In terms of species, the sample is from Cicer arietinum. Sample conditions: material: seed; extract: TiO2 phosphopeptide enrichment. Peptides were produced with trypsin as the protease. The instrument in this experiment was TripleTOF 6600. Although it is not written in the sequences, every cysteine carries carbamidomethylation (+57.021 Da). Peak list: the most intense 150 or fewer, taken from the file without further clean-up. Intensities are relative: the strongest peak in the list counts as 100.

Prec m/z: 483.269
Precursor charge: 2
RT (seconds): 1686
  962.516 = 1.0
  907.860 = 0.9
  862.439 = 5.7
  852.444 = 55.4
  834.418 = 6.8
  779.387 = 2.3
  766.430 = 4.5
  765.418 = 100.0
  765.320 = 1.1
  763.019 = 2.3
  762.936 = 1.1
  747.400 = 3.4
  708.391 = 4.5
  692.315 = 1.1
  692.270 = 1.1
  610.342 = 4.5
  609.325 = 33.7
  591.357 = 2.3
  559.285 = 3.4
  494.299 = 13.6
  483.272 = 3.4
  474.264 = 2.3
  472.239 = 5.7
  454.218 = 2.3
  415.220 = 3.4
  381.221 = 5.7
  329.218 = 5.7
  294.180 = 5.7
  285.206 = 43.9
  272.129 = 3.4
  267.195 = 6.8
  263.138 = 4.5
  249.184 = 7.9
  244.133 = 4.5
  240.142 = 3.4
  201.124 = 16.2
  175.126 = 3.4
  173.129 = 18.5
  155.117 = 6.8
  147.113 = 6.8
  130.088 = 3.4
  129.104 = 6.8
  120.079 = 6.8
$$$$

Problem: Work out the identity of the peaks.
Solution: 147.11 = y1+ +K | 294.18 = y2+ +F | 381.22 = y3+ +S | 494.30 = y4+ +L | 609.33 = y5+ +D | 708.39 = y6+ +V | 765.42 = y7+ +G | 852.44 = y8+ +S | 201.12 = b2+ +LS | 472.24 = b5+ +GVD | 130.09 = y1-NH3+ | 747.40 = y7-H2O+ | 173.13 = a2+ | 474.26 = p-H2O++ | 483.27 = p++ | 415.22 = int. VDLS | 120.08 = immonium F

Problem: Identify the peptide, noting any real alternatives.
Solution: LSGVDLSFK (near certain, 99%)